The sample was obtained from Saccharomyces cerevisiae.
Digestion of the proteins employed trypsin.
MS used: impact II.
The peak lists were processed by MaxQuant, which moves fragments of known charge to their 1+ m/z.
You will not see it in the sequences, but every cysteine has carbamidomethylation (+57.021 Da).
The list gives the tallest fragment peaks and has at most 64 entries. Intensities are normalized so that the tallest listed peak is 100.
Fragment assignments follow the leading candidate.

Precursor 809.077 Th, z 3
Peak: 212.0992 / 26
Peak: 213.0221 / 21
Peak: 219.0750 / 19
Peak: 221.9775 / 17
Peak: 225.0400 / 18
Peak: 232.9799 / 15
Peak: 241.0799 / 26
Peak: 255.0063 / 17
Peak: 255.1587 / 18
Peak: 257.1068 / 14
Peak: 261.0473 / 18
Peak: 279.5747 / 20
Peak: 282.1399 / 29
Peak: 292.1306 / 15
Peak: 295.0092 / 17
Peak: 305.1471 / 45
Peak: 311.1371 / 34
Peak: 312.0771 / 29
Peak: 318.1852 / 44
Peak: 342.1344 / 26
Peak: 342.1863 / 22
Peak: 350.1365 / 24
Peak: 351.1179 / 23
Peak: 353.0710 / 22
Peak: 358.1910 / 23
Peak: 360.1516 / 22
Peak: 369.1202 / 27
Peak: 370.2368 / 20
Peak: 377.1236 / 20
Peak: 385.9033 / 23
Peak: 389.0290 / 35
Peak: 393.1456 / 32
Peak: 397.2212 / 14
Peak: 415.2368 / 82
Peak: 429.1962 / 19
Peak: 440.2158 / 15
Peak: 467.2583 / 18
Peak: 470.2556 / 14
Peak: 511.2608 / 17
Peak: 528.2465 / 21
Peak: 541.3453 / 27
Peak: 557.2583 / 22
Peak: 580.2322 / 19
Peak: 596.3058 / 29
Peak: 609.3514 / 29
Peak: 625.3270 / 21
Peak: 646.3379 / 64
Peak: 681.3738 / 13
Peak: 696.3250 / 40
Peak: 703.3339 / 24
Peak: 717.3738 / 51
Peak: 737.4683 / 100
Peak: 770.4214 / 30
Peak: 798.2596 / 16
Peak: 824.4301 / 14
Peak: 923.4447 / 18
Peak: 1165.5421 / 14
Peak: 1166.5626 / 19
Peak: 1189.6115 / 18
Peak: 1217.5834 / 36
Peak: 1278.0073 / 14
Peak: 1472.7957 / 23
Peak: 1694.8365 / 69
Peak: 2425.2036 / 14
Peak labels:
| m/z | ion |
|---|---|
| 646.3379 | y6 |
| 717.3738 | y7 +A |
| 1189.6115 | y11 |
| 696.3250 | b7 |
| 923.4447 | b9 +VQ |
| 2425.2036 | precursor |
Candidate: VSPEDPAVQAELDLIMAGIEAEK (0.60)
Measured neutral mass: 2424.209 Da